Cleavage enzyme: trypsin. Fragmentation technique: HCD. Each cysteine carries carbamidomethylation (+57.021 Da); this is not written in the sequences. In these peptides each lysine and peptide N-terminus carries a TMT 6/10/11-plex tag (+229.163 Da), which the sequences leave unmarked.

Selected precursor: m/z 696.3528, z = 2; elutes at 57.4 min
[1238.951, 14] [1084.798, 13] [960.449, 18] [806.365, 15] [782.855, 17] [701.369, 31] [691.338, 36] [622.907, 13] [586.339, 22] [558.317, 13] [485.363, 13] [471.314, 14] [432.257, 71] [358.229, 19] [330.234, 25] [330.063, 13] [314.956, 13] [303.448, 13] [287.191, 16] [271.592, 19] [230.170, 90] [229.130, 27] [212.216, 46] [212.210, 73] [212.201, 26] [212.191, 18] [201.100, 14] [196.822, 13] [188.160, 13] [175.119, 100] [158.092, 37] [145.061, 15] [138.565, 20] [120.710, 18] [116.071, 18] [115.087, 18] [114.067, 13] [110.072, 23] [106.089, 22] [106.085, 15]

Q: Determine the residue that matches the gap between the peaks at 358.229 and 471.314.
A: Gap: 113.085 | Match: leucine or isoleucine (L/I) | Residue mass: 113.084

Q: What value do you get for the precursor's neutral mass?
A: Neutral mass = 2 × (m/z − 1.00728) = 1390.691 Da.

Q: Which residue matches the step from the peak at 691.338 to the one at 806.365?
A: The step is 115.027; aspartate (D) has residue mass 115.027 and matches it.

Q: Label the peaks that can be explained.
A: GS internal at 145.061; y1-NH3 at 158.092; y1 at 175.119; y2-NH3 at 229.130; whole tag at 230.170; b1 at 287.191; a2 at 330.234; b2 at 358.229; y4 at 432.257; b3 at 471.314; b4 at 586.339; y7 at 691.338; b5 at 701.369; y8 at 806.365; b8 at 960.449

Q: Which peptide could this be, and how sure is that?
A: GALDDGSDSVAR
How sure: confident

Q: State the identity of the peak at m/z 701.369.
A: The ion observed at m/z 701.369 is b5. It represents the first 5 residues (GALDD), charge 1+.